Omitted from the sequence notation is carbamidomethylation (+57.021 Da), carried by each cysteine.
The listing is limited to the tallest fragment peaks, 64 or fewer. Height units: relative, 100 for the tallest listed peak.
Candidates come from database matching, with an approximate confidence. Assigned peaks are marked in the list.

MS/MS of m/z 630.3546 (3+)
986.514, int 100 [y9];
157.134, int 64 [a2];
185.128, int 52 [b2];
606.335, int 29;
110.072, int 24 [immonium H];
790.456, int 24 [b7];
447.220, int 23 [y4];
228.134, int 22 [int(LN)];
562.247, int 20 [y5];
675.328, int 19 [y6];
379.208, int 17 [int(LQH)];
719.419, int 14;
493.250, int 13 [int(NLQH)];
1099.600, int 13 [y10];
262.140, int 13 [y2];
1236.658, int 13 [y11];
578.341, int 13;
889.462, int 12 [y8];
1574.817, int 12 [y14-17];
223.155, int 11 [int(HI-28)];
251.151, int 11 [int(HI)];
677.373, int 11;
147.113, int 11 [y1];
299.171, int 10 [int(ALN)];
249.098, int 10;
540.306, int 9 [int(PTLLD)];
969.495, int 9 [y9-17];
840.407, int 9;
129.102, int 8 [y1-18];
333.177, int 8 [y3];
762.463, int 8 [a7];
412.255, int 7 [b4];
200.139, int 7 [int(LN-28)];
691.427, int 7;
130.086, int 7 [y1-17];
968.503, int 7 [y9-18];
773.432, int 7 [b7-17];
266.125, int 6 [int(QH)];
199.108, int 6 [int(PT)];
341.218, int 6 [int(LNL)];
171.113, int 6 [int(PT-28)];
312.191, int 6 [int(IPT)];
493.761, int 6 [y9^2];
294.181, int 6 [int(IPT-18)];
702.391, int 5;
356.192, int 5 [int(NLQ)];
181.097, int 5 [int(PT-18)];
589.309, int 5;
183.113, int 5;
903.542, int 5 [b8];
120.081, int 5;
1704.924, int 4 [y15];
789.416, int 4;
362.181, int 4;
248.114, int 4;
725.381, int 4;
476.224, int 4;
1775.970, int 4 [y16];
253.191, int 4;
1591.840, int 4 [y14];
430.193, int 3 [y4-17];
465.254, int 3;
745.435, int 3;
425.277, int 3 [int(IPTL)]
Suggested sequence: LALNLQHIPTLLDNADK (near certain)
Monoisotopic mass: 1888.0418 Da | Mass error: +0.1 ppm | Bond coverage: 14 of 16 | Observed mass: 1888.042 Da | Order not fixed by the main ion series: L5-Q6, T10-L11

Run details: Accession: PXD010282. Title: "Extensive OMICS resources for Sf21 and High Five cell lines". Species in the dataset: Spodoptera frugiperda and Trichoplusia ni. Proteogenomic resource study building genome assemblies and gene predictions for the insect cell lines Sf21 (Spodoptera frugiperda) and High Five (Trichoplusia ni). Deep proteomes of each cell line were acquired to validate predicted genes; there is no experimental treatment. Recorded for this sample: strain: Sf21; material: cells; extract: tryptic peptides, high pH reversed-phase prefractionated; method: MaxQuant Andromeda peak list, HCD FTMS. The protein sample was treated with trypsin for digestion. Peaks come from MaxQuant's processed lists, in which most multiply charged fragments are given as 1+.